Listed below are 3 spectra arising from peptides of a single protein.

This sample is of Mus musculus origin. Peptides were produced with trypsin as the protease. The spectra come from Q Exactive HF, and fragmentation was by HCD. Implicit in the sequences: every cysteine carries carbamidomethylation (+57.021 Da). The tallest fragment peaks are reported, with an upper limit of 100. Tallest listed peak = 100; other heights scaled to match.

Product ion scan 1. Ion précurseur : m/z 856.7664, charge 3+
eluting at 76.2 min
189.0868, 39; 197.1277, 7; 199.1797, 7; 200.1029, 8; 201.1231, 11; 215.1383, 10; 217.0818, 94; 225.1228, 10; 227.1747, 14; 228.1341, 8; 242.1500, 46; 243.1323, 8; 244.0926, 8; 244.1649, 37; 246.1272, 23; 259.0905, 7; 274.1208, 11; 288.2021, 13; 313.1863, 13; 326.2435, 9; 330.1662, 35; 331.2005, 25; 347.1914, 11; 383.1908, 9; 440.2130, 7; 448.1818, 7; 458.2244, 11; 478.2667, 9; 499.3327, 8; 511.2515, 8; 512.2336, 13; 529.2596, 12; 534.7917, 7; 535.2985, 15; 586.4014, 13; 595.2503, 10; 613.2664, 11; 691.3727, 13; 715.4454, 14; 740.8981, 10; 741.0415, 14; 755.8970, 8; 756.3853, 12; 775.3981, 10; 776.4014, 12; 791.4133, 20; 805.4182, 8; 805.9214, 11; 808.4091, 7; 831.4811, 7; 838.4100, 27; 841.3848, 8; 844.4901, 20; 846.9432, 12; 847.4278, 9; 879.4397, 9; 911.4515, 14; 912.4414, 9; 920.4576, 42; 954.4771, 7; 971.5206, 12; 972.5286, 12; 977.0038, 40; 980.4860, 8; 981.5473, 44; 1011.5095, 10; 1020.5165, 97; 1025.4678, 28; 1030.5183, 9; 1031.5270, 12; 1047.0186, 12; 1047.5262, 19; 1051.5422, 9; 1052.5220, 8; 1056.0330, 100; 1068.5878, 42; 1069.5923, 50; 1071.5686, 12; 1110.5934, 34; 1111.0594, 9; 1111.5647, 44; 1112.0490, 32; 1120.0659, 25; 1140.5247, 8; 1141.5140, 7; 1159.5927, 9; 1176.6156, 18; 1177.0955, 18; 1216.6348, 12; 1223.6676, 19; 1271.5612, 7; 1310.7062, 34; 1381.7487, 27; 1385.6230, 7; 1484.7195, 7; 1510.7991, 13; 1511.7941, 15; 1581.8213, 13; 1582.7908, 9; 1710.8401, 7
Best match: SELQASLEEAEASLEHEEGKILR
Reliability: 0.99
Other possibilities: -
What each peak is:
a2	189.0868
int IL-CO	199.1797
int QA	200.1029
int SL	201.1231
int EL-CO	215.1383
b2	217.0818
int EL-H2O	225.1228
int IL	227.1747
int LQ	242.1500
int EL	243.1323
int EE	259.0905
y2	288.2021
int LQA	313.1863
b3	330.1662
b4-H2O	440.2130
b4	458.2244
b5-H2O	511.2515
b5-NH3	512.2336
b5	529.2596
y5	586.4014
y12++	691.3727
y6	715.4454
y13++	755.8970
y14++	791.4133
b8-NH3	841.3848
y7	844.4901
y15-NH3++	847.4278
y16-H2O++	911.4515
y16++	920.4576
y17++	977.0038
y8	981.5473
y18-H2O++	1011.5095
y18++	1020.5165
y19-H2O++	1047.0186
y19-NH3++	1047.5262
y19++	1056.0330
y9	1110.5934
y20-H2O++	1111.0594
y20-NH3++	1111.5647
y20++	1120.0659
y21++	1176.6156
y10	1223.6676
y11	1310.7062
y12	1381.7487
y13	1510.7991
y13 iso1	1511.7941
y14	1581.8213

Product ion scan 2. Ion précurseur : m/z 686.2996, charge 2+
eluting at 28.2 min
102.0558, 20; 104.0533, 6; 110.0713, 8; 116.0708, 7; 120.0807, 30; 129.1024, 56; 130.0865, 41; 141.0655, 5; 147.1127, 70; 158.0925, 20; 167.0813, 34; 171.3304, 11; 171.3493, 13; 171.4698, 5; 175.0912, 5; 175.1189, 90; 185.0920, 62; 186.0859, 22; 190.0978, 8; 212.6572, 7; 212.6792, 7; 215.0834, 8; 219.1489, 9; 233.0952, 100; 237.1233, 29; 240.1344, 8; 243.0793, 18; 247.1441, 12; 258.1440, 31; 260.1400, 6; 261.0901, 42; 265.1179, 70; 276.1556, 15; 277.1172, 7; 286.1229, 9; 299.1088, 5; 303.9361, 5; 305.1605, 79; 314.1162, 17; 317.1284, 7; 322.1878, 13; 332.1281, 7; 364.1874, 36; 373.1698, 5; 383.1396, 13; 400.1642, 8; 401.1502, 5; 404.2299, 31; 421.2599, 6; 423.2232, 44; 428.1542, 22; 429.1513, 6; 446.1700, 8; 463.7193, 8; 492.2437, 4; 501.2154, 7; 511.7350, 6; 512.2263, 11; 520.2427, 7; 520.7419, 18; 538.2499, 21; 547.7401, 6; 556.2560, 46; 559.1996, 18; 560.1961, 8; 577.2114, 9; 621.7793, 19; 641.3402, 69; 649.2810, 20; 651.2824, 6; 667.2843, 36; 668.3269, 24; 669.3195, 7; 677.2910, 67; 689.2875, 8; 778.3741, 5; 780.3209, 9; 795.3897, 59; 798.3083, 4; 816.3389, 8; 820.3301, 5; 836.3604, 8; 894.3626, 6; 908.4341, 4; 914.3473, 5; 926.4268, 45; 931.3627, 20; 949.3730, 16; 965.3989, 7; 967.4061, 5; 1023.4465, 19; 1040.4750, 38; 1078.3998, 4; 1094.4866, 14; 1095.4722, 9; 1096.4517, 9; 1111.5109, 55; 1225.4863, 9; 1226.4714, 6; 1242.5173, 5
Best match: EMANMKEDFEK
Reliability: 0.99
Other possibilities: -
What each peak is:
a1	102.0558
imm. M	104.0533
imm. F	120.0807
y1-H2O	129.1024
y1-NH3	130.0865
y1	147.1127
int AN-CO	158.0925
int AN	186.0859
a2	233.0952
b2-H2O	243.0793
y2-H2O	258.1440
b2	261.0901
y2	276.1556
int FE	277.1172
b3-H2O	314.1162
int MAN	317.1284
b3	332.1281
int KED	373.1698
y3	423.2232
b4-H2O	428.1542
b4	446.1700
y7++	463.7193
y8-H2O++	511.7350
y8-NH3++	512.2263
y4-H2O	520.2427
y8++	520.7419
y4	538.2499
y9-NH3++	547.7401
y9++	556.2560
b5-H2O	559.1996
b5	577.2114
y10++	621.7793
y5-H2O	649.2810
prec-H2O++	677.2910
y6	795.3897
b7-H2O	816.3389
y7	926.4268
b8-H2O	931.3627
b8	949.3730
y8-NH3	1023.4465
y8	1040.4750
y9-NH3	1094.4866
b9	1096.4517
y9	1111.5109
b10	1225.4863

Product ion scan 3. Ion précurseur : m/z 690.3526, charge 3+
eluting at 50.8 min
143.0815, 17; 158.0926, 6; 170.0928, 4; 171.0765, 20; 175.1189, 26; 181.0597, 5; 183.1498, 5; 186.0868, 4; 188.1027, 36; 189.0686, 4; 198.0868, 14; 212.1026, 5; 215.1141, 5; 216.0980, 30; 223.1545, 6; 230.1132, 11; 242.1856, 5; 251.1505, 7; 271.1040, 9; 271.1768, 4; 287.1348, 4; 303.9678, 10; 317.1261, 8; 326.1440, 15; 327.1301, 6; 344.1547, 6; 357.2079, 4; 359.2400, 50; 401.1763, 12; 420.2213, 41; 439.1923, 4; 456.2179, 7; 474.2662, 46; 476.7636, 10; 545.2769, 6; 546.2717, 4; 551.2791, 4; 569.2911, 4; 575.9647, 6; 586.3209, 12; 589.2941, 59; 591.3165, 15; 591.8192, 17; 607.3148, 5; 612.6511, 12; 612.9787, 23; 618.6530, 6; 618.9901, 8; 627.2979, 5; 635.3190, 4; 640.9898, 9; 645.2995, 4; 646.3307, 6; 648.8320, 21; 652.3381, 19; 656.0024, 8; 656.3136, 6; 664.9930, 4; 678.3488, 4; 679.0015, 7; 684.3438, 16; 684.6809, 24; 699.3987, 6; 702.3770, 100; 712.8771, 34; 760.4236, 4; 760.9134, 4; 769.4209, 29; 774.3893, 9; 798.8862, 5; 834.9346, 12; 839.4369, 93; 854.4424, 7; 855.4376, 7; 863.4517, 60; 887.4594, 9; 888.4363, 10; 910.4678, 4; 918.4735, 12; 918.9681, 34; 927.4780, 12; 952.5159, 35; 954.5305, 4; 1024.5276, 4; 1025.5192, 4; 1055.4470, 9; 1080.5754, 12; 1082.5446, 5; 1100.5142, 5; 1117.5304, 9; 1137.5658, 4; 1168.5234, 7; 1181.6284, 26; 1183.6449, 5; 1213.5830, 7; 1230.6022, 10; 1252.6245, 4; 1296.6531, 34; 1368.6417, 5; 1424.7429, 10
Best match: NTQGMLKDTQLHLDDALR
Reliability: 0.99
Other possibilities: -
What each peak is:
y1-NH3	158.0926
y1	175.1189
int QG	186.0868
a2	188.1027
int GM	189.0686
b2-H2O	198.0868
int TQ-H2O	212.1026
b2	216.0980
int LH-CO	223.1545
int TQ	230.1132
int LK	242.1856
int LH	251.1505
y2-NH3	271.1768
int TQG	287.1348
int QGM	317.1261
b3-H2O	326.1440
b3-NH3	327.1301
b3	344.1547
y3	359.2400
b4	401.1763
y7++	420.2213
y4	474.2662
y8++	476.7636
y5	589.2941
y10++	591.3165
y10++ iso1	591.8192
y16+++	618.6530
y16+++ iso1	618.9901
b6-H2O	627.2979
b6	645.2995
y11++	648.8320
y17+++	652.3381
b12++	684.3438
prec-NH3+++	684.6809
y6	702.3770
y12++	712.8771
y13-H2O++	760.4236
y13-NH3++	760.9134
y13++	769.4209
y14++	834.9346
y7	839.4369
y15-H2O++	854.4424
y15++	863.4517
y16-H2O++	918.4735
y16-NH3++	918.9681
y16++	927.4780
y8	952.5159
y9	1080.5754
b10-NH3	1100.5142
b10	1117.5304
y10	1181.6284
b11-NH3	1213.5830
b11	1230.6022
y11	1296.6531
y12	1424.7429

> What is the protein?
Myosin-4 (Myh4, Q5SX39).